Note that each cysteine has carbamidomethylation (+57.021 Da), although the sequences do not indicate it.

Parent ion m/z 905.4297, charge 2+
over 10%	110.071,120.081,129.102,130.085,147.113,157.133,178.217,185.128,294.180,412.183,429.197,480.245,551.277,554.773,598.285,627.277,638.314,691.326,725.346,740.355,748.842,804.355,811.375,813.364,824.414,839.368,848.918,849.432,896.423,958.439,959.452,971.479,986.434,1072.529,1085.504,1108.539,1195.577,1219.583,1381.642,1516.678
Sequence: AIEDWSHFVSSAGEFK - secure
Modified residues: none
Molecular formula: C83H116N20O26
Calculated monoisotopic mass: 1808.8370 Da
Intensity explained: 87%
Bond coverage: 13 of 15
Neutral mass: 1808.845 Da
Assigned peaks: [(147.11, "y1"), (294.18, "y2"), (480.25, "y4"), (551.28, "y5"), (638.31, "y6"), (725.35, "y7"), (824.41, "y8"), (971.48, "y9"), (1108.54, "y10"), (554.77, "y10++"), (1195.58, "y11"), (598.29, "y11++"), (1381.64, "y12"), (691.33, "y12++"), (748.84, "y13++"), (813.36, "y14++"), (185.13, "b2"), (429.20, "b4"), (839.37, "b7"), (986.43, "b8"), (1085.50, "b9"), (1516.68, "b14"), (129.10, "y1-H2O"), (130.09, "y1-NH3"), (804.36, "y14-H2O++"), (157.13, "a2"), (811.38, "a7"), (958.44, "a8"), (896.42, "precursor-H2O++"), (110.07, "immonium H"), (120.08, "immonium F"), (959.45, "a8 13C")]

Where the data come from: Recorded for this sample: run type: standard; material: synthetic tryptic peptide pool. Instrument: Orbitrap Fusion ETD (fragmentation by HCD). The peptides are synthetic standards.